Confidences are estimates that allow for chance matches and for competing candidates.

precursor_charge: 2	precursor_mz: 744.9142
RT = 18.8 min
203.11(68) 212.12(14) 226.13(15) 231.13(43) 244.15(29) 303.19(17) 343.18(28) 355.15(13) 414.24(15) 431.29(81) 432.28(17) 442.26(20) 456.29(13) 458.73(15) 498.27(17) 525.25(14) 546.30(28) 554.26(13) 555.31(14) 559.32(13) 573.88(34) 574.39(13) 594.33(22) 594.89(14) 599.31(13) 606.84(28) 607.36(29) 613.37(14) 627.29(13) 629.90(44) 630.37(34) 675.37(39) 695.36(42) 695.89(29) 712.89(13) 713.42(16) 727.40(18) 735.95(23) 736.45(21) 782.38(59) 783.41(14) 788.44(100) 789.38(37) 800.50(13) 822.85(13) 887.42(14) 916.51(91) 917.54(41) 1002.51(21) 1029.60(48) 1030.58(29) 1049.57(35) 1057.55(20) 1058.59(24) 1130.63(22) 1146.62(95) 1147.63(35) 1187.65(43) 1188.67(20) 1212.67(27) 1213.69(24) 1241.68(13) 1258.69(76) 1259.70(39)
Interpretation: VMAGTLKLEDKQR
How sure: near certain
Modified residues: none; Elemental formula: C63H113N19O20S; Calculated monoisotopic mass: 1487.8130 Da; Bonds covered: 11 of 12; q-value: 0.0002; Protein: Pescadillo homolog (PES1, O00541); Species: Homo sapiens; Precursor neutral mass: 1487.814 Da; Residues whose order the peaks leave open: Q12-R13
Assigned peaks:
m/z 303.19: y2
m/z 431.29: y3
m/z 546.30: y4
m/z 675.37: y5
m/z 788.44: y6
m/z 916.51: y7
m/z 458.73: y7(2+)
m/z 1029.60: y8
m/z 1130.63: y9
m/z 1187.65: y10
m/z 1258.69: y11
m/z 629.90: y11(2+)
m/z 695.36: y12(2+)
m/z 231.13: b2
m/z 1058.59: b10
m/z 414.24: y3-NH3
m/z 1241.68: y11-NH3
m/z 442.26: b5-H2O
m/z 555.31: b6-H2O
m/z 203.11: a2
m/z 735.95: p-H2O(2+)
m/z 432.28: y3 13C
m/z 789.38: y6 13C
m/z 917.54: y7 13C
m/z 1030.58: y8 13C
m/z 1188.67: y10 13C
m/z 1259.70: y11 13C

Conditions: This one is from Homo sapiens. Experimental condition: strain: HEK293A; material: cells; genotype: co-transfected NTD-RRP1B and CTD-PP1g split TurboID; treatment: biotin labeling; time: 4 h biotin labeling; extract: streptavidin affinity purification, on-bead digestion. The protein sample was treated with trypsin for digestion. The measurements used LTQ Orbitrap as the mass spectrometer and HCD for fragmentation. Fragment m/z values are accurate only to about 0.5.